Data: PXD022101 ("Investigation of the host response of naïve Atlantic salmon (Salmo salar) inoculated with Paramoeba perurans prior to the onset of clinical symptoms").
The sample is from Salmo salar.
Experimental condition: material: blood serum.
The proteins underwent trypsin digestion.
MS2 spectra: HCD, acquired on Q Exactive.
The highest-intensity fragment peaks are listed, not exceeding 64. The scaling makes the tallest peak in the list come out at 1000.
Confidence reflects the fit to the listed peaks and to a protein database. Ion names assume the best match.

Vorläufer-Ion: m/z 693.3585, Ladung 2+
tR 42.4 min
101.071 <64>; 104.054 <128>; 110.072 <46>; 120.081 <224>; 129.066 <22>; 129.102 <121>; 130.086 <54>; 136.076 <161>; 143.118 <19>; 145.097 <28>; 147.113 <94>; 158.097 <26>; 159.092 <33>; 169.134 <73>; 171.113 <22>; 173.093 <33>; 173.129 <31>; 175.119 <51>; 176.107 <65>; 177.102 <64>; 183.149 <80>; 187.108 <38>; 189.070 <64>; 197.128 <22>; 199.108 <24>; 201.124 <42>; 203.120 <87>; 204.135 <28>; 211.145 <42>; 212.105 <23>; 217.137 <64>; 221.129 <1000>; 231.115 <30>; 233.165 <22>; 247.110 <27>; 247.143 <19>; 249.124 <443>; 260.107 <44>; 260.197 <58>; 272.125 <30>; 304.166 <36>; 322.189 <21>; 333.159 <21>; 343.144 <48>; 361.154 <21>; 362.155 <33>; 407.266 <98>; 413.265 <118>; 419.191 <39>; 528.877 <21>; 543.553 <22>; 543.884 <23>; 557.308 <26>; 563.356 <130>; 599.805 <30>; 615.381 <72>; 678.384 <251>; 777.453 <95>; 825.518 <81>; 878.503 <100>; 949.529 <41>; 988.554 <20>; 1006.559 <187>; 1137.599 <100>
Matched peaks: 147.113 [y(1)] | 260.197 [y(2)] | 407.266 [y(3)] | 563.356 [y(5)] | 678.384 [y(6)] | 777.453 [y(7)] | 878.503 [y(8)] | 949.529 [y(9)] | 1006.559 [y(10)] | 1137.599 [y(11)] | 249.124 [b(2)] | 129.102 [y(1)-H2O] | 130.086 [y(1)-NH3] | 988.554 [y(10)-H2O] | 231.115 [b(2)-H2O] | 362.155 [b(3)-H2O] | 221.129 [a(2)] | 101.071 [GA-CO internal] | 129.066 [GA internal] | 145.097 [AT-CO internal] | 173.093 [AT internal] | 173.129 [TV-CO internal] | 189.070 [MG internal] | 201.124 [TV internal] | 247.143 [VF internal] | 260.107 [MGA internal] | 272.125 [VDG internal] | 304.166 [GVF internal] | 361.154 [MGAT internal] | 419.191 [DGVF internal] | 104.054 [imm. M] | 120.081 [imm. F]
Call: TFMGATVDGVFLK
Match probability: 99%
Also possible: none in contention
Calculated mass: 1384.7061 Da | Mass error: -2.6 ppm | Intensity explained: 71% | Backbone bonds with an ion: 10 of 12 | Stretches of unproven order: T1-F2, G9-V10